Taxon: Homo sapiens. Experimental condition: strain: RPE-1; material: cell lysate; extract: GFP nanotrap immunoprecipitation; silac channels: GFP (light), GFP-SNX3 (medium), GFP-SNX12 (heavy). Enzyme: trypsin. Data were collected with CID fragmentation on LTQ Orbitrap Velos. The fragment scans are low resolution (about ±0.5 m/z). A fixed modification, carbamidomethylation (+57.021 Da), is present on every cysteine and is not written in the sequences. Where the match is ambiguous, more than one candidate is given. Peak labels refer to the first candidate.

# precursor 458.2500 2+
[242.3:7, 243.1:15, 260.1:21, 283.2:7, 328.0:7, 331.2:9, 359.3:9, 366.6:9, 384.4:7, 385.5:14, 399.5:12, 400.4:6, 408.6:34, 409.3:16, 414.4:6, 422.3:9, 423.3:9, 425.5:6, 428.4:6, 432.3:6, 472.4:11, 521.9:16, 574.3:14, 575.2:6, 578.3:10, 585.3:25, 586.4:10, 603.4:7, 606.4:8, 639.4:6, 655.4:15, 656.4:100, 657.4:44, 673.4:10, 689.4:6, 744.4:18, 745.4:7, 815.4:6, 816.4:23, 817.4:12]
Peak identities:
- 585.3: y5
- 656.4: y6 +A
- 816.4: y7 +C
- 408.6: y7²⁺
- 260.1: b2 +VC
- 331.2: b3 +A
- 639.4: y6-NH3
- 243.1: b2-NH3
- 586.4: y5 iso1
- 657.4: y6 iso1
- 817.4: y7 iso1
Peptide call: VCASVTFK[+4.0251], probability 99%
Calculated mass: 914.4833 Da | Precursor error: +2.3 ppm | Explained intensity: 52% | Bond coverage: 3 of 7 | Organism: Homo sapiens | Neutral mass: 914.485 Da | Residues whose order the peaks leave open: S4-K8